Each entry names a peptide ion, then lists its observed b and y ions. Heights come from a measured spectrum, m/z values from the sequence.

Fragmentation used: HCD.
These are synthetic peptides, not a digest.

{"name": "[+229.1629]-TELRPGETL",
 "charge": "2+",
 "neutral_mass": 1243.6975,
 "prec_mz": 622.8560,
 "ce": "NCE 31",
 "masses": [132.102, 233.150, 331.218, 365.226, 442.264, 460.260, 506.785, 516.266, 557.309, 573.345, 672.367, 729.446, 785.452, 914.494],
 "heights": [4, 26, 15, 42, 7, 78, 80, 55, 36, 18, 14, 28, 100, 27],
 "ann": ["y(1)", "y(2)", "b(1)", "b(4)++", "b(6)++", "b(2)", "b(7)++", "y(5)", "b(8)++", "b(3)", "y(6)", "b(4)", "y(7)", "y(8)"]}

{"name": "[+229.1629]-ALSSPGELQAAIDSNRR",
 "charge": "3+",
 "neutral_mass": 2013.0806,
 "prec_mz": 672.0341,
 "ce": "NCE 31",
 "masses": [175.119, 266.651, 301.207, 324.165, 380.707, 414.291, 416.225, 451.744, 501.323, 515.773, 532.295, 572.315, 588.355, 647.322, 713.873, 742.430, 757.390, 760.406, 800.906, 831.443, 857.448, 871.472, 902.480, 920.492, 984.556, 1030.539, 1112.615, 1183.652, 1254.689, 1367.773, 1482.800],
 "heights": [14, 100, 11, 3, 2, 7, 5, 5, 7, 7, 7, 25, 26, 5, 11, 9, 4, 5, 14, 4, 19, 47, 5, 18, 16, 2, 4, 3, 4, 2, 29],
 "ann": ["y(1)", "y(4)++", "b(1)", "y(5)++", "y(6)++", "b(2)", "y(7)++", "y(8)++", "b(3)", "y(9)++", "y(4)", "y(10)++", "b(4)", "y(5)", "y(13)++", "b(6)", "y(14)++", "y(6)", "y(15)++", "y(7)", "y(16)++", "b(7)", "y(8)", "b(16)++", "b(8)", "y(9)", "b(9)", "b(10)", "b(11)", "b(12)", "b(13)"]}

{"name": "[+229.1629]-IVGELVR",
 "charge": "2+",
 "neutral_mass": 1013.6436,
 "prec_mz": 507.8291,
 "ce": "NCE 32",
 "masses": [175.119, 274.187, 343.254, 387.271, 442.323, 499.344, 516.314, 573.336, 628.387, 672.404, 741.471, 840.539],
 "heights": [96, 4, 33, 35, 15, 11, 2, 17, 89, 51, 100, 48],
 "ann": ["y(1)", "y(2)", "b(1)", "y(3)", "b(2)", "b(3)", "y(4)", "y(5)", "b(4)", "y(6)", "b(5)", "b(6)"]}

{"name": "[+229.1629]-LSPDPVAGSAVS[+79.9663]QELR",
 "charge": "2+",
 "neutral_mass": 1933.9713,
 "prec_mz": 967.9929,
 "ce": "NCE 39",
 "masses": [175.119, 288.203, 343.254, 417.246, 430.286, 545.304, 642.366, 739.419, 838.487, 909.524, 966.546, 1053.578, 1124.615],
 "heights": [33, 33, 80, 3, 68, 9, 100, 4, 9, 7, 3, 4, 5],
 "ann": ["y(1)", "y(2)", "b(1)", "y(3)", "b(2)", "y(4)", "b(4)", "b(5)", "b(6)", "b(7)", "b(8)", "b(9)", "b(10)"]}

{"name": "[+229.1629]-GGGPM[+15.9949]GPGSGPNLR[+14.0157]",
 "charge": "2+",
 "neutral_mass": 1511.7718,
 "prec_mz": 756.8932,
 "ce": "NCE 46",
 "masses": [189.135, 287.192, 302.219, 344.213, 401.235, 416.262, 498.287, 513.314, 570.336, 645.323, 657.368, 702.344, 714.389, 811.442, 868.464, 943.451],
 "heights": [100, 33, 12, 35, 85, 2, 17, 15, 31, 11, 6, 13, 7, 17, 26, 2],
 "ann": ["y(1)", "b(1)", "y(2)", "b(2)", "b(3)", "y(3)", "b(4)", "y(4)", "y(5)", "b(5)", "y(6)", "b(6)", "y(7)", "y(8)", "y(9)", "b(9)"]}

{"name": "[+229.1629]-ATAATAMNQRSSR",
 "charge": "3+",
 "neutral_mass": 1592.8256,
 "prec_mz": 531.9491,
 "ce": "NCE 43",
 "masses": [175.119, 262.151, 301.207, 317.175, 349.183, 402.255, 439.717, 473.292, 475.235, 525.759, 544.329, 561.278, 596.796, 623.332, 645.377, 647.320, 716.414, 747.386, 847.455, 949.463],
 "heights": [71, 18, 52, 8, 33, 31, 5, 86, 7, 8, 100, 11, 12, 5, 61, 20, 44, 7, 10, 7],
 "ann": ["y(1)", "y(2)", "b(1)", "y(5)++", "y(3)", "b(2)", "y(7)++", "b(3)", "y(8)++", "y(9)++", "b(4)", "y(10)++", "y(11)++", "b(10)++", "b(5)", "y(12)++", "b(6)", "y(6)", "b(7)", "y(8)"]}

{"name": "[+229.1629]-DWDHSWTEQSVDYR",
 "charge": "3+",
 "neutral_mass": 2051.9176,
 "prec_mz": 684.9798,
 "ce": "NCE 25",
 "masses": [175.119, 338.182, 345.197, 392.185, 435.701, 453.209, 528.740, 552.278, 579.264, 592.273, 635.789, 639.310, 643.786, 646.303, 704.318, 707.815, 767.368, 783.362, 858.379, 870.394, 896.411, 997.458, 1056.474, 1183.538, 1270.570],
 "heights": [10, 100, 3, 33, 60, 7, 19, 5, 17, 5, 4, 21, 22, 28, 5, 25, 18, 14, 59, 11, 20, 37, 4, 14, 5],
 "ann": ["y(1)", "y(2)", "b(1)", "b(4)++", "b(5)++", "y(3)", "b(6)++", "y(4)", "b(7)++", "y(9)++", "y(10)++", "y(5)", "b(8)++", "b(3)", "y(11)++", "b(9)++", "y(6)", "b(4)", "b(12)++", "b(5)", "y(7)", "y(8)", "b(6)", "y(9)", "y(10)"]}

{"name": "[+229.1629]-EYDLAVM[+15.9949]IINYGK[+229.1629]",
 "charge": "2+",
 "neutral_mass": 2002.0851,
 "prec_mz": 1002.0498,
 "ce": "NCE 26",
 "masses": [359.213, 376.276, 433.297, 522.276, 596.361, 637.303, 710.403, 750.387, 821.424, 823.488, 920.493, 936.572, 1067.528, 1083.607, 1180.612, 1182.675, 1253.713, 1293.696, 1366.797, 1407.739, 1570.802, 1644.887],
 "heights": [31, 18, 38, 16, 24, 100, 41, 34, 41, 29, 51, 21, 16, 20, 12, 12, 12, 10, 12, 5, 4, 4],
 "ann": ["b(1)", "y(1)", "y(2)", "b(2)", "y(3)", "b(3)", "y(4)", "b(4)", "b(5)", "y(5)", "b(6)", "y(6)", "b(7)", "y(7)", "b(8)", "y(8)", "y(9)", "b(9)", "y(10)", "b(10)", "b(11)", "y(12)"]}

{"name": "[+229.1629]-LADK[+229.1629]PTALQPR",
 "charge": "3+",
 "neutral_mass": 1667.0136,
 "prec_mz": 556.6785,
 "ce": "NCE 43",
 "masses": [175.119, 272.172, 343.254, 400.230, 414.291, 443.792, 492.318, 513.314, 529.318, 542.842, 570.359, 578.361, 584.352, 627.872, 634.903, 663.391, 685.399, 698.932, 782.452, 886.576, 1084.677],
 "heights": [22, 37, 36, 6, 22, 44, 5, 8, 100, 38, 81, 67, 14, 6, 22, 18, 10, 10, 48, 2, 2],
 "ann": ["y(1)", "y(2)", "b(1)", "y(3)", "b(2)", "b(4)++", "b(5)++", "y(4)", "b(3)", "b(6)++", "y(8)++", "b(7)++", "y(5)", "y(9)++", "b(8)++", "y(10)++", "y(6)", "b(9)++", "y(7)", "b(4)", "b(6)"]}

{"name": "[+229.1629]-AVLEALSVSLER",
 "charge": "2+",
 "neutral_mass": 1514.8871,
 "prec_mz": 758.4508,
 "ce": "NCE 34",
 "masses": [175.119, 301.207, 304.162, 400.276, 417.246, 504.278, 513.360, 603.346, 642.402, 690.378, 713.440, 803.462, 826.524, 874.499, 913.556, 1003.542, 1012.624, 1099.656, 1116.626, 1215.694, 1341.783],
 "heights": [97, 99, 6, 100, 5, 16, 52, 10, 69, 24, 51, 19, 44, 46, 22, 37, 7, 12, 46, 34, 14],
 "ann": ["y(1)", "b(1)", "y(2)", "b(2)", "y(3)", "y(4)", "b(3)", "y(5)", "b(4)", "y(6)", "b(5)", "y(7)", "b(6)", "y(8)", "b(7)", "y(9)", "b(8)", "b(9)", "y(10)", "y(11)", "b(11)"]}

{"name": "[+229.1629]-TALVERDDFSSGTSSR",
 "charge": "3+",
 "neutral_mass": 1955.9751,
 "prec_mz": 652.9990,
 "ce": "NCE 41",
 "masses": [175.119, 262.151, 331.218, 402.255, 507.252, 507.793, 515.339, 565.306, 594.284, 607.773, 614.407, 638.840, 681.316, 725.872, 743.450, 754.383, 778.371, 804.907, 813.890, 828.385, 891.939, 943.412, 1058.438],
 "heights": [64, 8, 26, 42, 20, 23, 100, 87, 33, 18, 55, 16, 50, 15, 38, 14, 6, 9, 29, 92, 10, 40, 34],
 "ann": ["y(1)", "y(2)", "b(1)", "b(2)", "y(5)", "b(7)++", "b(3)", "b(8)++", "y(6)", "y(11)++", "b(4)", "b(9)++", "y(7)", "b(11)++", "b(5)", "b(12)++", "y(14)++", "b(13)++", "y(15)++", "y(8)", "b(15)++", "y(9)", "y(10)"]}

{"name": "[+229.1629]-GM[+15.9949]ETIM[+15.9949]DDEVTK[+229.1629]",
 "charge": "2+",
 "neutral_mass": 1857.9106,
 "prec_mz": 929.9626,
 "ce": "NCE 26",
 "masses": [376.276, 477.323, 576.392, 705.434, 820.461, 1039.464, 1154.491],
 "heights": [67, 67, 33, 100, 100, 33, 33],
 "ann": ["y(1)", "y(2)", "y(3)", "y(4)", "y(5)", "b(7)", "b(8)"]}

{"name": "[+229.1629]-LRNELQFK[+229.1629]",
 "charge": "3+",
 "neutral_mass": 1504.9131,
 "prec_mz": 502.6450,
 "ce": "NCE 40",
 "masses": [250.181, 262.176, 307.203, 343.254, 371.724, 376.276, 428.266, 492.295, 499.355, 523.344, 565.830, 582.340, 613.398, 651.403, 742.441, 764.487, 855.525, 893.529, 983.584, 1007.572, 1130.652],
 "heights": [24, 3, 15, 16, 63, 84, 14, 35, 6, 100, 8, 3, 4, 49, 21, 21, 16, 5, 17, 8, 6],
 "ann": ["b(2)++", "y(2)++", "b(3)++", "b(1)", "b(4)++", "y(1)", "b(5)++", "b(6)++", "b(2)", "y(2)", "b(7)++", "y(7)++", "b(3)", "y(3)", "b(4)", "y(4)", "b(5)", "y(5)", "b(6)", "y(6)", "b(7)"]}

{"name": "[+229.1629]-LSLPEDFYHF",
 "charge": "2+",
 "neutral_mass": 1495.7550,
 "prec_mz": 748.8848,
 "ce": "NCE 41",
 "masses": [303.145, 343.254, 430.286, 466.208, 543.370, 640.423, 769.466, 884.493, 954.399, 1031.561, 1194.624],
 "heights": [31, 19, 46, 2, 64, 2, 10, 100, 2, 20, 4],
 "ann": ["y(2)", "b(1)", "b(2)", "y(3)", "b(3)", "b(4)", "b(5)", "b(6)", "y(7)", "b(7)", "b(8)"]}